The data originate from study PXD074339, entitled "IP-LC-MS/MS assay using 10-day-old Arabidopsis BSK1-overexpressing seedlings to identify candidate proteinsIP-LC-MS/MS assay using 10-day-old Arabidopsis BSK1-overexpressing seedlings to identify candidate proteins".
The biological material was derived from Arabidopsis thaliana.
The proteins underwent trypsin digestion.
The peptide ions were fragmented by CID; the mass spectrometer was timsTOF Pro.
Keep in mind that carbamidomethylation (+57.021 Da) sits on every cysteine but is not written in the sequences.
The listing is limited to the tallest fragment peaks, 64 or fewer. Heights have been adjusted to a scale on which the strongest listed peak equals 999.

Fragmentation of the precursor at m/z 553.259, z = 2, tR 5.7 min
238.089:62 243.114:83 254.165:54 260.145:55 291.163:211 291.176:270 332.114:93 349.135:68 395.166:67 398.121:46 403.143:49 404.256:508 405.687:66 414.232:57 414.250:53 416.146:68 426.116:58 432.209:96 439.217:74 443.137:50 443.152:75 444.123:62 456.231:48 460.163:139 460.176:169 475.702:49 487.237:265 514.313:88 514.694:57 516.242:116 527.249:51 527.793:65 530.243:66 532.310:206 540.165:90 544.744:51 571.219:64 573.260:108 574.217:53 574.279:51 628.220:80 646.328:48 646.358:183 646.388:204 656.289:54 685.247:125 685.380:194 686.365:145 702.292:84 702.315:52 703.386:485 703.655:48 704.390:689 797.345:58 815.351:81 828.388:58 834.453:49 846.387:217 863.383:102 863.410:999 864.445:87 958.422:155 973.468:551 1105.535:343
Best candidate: GGQCGNQIGSK
Assignment confidence: 0.99
Modifications: only the fixed ones
Formula: C42H72N16O17S
Calculated monoisotopic mass: 1104.4982 Da
Intensity explained: 52%
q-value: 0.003
Order not shown by the fragments: G1-Q3, G9-K11
Marked peaks: 243.114 = b3; 291.163 = y3; 403.143 = b4; 404.256 = y4; 432.209 = y8(2+); 443.137 = b5-NH3; 460.163 = b5; 487.237 = y9-H2O(2+); 516.242 = y10-NH3(2+); 532.310 = y5; 544.744 = prec-NH3(2+); 574.217 = b6; 646.358 = y6; 685.247 = b7-NH3; 685.380 = y7-H2O; 703.386 = y7; 797.345 = b8-H2O; 815.351 = b8; 846.387 = y8-NH3; 863.410 = y8; 973.468 = y9-H2O